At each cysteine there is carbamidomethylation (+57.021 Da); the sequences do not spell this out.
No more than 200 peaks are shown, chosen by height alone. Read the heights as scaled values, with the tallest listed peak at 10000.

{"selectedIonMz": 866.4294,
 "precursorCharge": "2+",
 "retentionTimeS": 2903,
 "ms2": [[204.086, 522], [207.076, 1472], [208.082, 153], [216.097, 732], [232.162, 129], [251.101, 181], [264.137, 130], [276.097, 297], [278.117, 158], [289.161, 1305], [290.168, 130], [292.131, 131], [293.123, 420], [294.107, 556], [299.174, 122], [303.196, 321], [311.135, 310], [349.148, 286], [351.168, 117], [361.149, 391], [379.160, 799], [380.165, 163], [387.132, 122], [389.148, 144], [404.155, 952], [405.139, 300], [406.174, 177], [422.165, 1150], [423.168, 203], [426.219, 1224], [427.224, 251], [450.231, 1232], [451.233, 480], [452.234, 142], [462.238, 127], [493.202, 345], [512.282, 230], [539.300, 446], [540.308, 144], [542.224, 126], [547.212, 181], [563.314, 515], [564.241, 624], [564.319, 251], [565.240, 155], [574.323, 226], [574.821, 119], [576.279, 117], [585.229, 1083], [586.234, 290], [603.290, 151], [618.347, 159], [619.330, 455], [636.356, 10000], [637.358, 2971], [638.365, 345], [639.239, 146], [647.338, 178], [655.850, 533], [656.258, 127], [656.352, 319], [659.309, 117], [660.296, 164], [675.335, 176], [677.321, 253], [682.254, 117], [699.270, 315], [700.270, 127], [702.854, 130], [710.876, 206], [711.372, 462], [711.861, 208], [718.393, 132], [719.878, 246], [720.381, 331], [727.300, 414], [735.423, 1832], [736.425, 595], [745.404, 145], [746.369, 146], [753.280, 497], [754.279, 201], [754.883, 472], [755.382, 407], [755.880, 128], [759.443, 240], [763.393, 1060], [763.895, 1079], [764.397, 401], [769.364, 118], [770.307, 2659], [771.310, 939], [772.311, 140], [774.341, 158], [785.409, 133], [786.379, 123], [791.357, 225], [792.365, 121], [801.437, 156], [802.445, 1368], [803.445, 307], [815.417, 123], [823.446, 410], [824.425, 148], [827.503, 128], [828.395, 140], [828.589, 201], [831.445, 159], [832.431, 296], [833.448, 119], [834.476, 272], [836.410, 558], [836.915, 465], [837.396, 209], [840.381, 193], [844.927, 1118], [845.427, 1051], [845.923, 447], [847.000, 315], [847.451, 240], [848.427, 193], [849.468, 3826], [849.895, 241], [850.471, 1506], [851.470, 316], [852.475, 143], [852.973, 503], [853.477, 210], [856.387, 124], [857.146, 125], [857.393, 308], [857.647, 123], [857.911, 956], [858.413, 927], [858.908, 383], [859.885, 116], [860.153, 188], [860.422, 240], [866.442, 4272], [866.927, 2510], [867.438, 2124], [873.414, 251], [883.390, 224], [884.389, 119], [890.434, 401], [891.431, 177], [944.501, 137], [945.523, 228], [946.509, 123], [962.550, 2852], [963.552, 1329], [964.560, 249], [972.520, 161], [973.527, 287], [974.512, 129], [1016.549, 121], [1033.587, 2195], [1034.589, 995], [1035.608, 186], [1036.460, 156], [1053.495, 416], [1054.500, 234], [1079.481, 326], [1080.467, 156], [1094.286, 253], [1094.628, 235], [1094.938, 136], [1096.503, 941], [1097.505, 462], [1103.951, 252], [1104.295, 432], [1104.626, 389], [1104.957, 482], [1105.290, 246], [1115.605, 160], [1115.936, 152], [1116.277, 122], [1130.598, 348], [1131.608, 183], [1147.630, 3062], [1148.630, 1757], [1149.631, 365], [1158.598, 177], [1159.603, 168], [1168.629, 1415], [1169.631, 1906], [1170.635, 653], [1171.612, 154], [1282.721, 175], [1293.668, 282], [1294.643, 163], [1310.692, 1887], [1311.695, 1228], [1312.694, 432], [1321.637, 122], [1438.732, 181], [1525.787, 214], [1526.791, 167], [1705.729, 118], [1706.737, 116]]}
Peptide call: [Carbamyl]-YSQYNALNVPLHNR 99%
PTMs: carbamylation on the N-terminus | Calculated mass: 1730.8489 Da | Error: -2.7 ppm | Intensity explained: 62% | From protein: Protein phosphatase 1 regulatory subunit 21 (PPP1R21, Q6ZMI0) | Taxon: Homo sapiens
Peak annotations:
207.076: b_1
216.097: internal SQ
276.097: b_2-H2O
289.161: y_2
294.107: b_2
349.148: internal YNA
361.149: internal SQY-H2O
379.160: internal SQY
380.165: internal SQY isotope
404.155: b_3-H2O
405.139: b_3-NH3
422.165: b_3
423.168: b_3 isotope
426.219: y_3
427.224: y_3 isotope
493.202: internal SQYN
539.300: y_4
540.308: y_4 isotope
574.323: y_10++
574.821: y_10++ isotope
585.229: b_4
586.234: b_4 isotope
619.330: y_5-NH3
636.356: y_5
637.358: y_5 isotope
638.365: y_5 2nd isotope
647.338: y_11-NH3++
655.850: y_11++
656.352: y_11++ isotope
699.270: b_5
700.270: b_5 isotope
711.372: y_12-NH3++
718.393: y_6-NH3
719.878: y_12++
720.381: y_12++ isotope
735.423: y_6
736.425: y_6 isotope
753.280: b_6-NH3
754.279: b_6-NH3 isotope
754.883: y_13-NH3++
755.382: y_13-NH3++ isotope
755.880: y_13-NH3++ 2nd isotope
763.393: y_13++
763.895: y_13++ isotope
764.397: y_13++ 2nd isotope
770.307: b_6
771.310: b_6 isotope
772.311: b_6 2nd isotope
849.468: y_7
850.471: y_7 isotope
851.470: y_7 2nd isotope
852.475: y_7 3rd isotope
857.911: p-NH3++
858.413: p-NH3++ isotope
858.908: p-NH3++ 2nd isotope
883.390: b_7
884.389: b_7 isotope
945.523: y_8-NH3
962.550: y_8
963.552: y_8 isotope
964.560: y_8 2nd isotope
1033.587: y_9
1034.589: y_9 isotope
1079.481: b_9-NH3
1096.503: b_9
1097.505: b_9 isotope
1130.598: y_10-NH3
1131.608: y_10-NH3 isotope
1147.630: y_10
1148.630: y_10 isotope
1149.631: y_10 2nd isotope
1293.668: y_11-NH3
1310.692: y_11
1311.695: y_11 isotope
1312.694: y_11 2nd isotope
1525.787: y_13
1526.791: y_13 isotope

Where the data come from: The sample originates from Homo sapiens. Proteolysis was carried out with trypsin. Frag. method: HCD.